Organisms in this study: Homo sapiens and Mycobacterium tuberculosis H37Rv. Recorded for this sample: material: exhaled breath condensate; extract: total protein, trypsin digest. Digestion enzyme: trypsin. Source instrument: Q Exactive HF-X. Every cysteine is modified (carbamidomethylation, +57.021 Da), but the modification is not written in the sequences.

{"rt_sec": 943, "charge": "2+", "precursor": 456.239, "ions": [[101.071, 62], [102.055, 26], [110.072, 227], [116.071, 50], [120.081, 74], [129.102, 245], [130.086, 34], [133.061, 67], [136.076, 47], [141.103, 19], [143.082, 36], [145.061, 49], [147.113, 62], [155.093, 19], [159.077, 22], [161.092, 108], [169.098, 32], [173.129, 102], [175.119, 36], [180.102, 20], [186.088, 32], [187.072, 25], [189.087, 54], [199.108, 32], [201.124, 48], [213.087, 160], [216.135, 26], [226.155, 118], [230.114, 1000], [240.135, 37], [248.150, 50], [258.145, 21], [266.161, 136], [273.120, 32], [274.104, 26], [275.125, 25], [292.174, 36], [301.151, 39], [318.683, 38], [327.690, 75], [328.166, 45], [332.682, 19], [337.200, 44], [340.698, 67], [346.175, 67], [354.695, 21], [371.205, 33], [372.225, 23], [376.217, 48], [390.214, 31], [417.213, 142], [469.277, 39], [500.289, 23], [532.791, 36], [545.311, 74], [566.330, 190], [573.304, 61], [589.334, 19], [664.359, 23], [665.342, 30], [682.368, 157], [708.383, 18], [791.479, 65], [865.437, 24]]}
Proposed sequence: HKPTFAPN
P(correct): 0.95
Elemental formula: C42H62N12O11 | Calculated monoisotopic mass: 910.4661 Da | Matched intensity: 53% | Backbone bonds with an ion: 4 of 7 | Source protein: Large ribosomal subunit protein uL13 (rplM, P9WHE1) | Termini: one end was not made by the enzyme | Order taken from the database: H1-K2, P3-F5
What each peak is: 110.07: imm. H; 120.08: imm. F; 133.06: y1; 141.10: AP-CO internal; 169.10: AP internal; 199.11: PT internal; 213.09: y2-NH3; 226.16: KP internal; 230.11: y2; 248.15: b2-H2O; 266.16: b2; 301.15: y3; 328.17: PTF-H2O internal; 332.68: b6-H2O^2; 346.18: PTF internal; 390.21: b7^2; 417.21: PTFA internal; 664.36: b6-H2O; 665.34: b6-NH3; 682.37: b6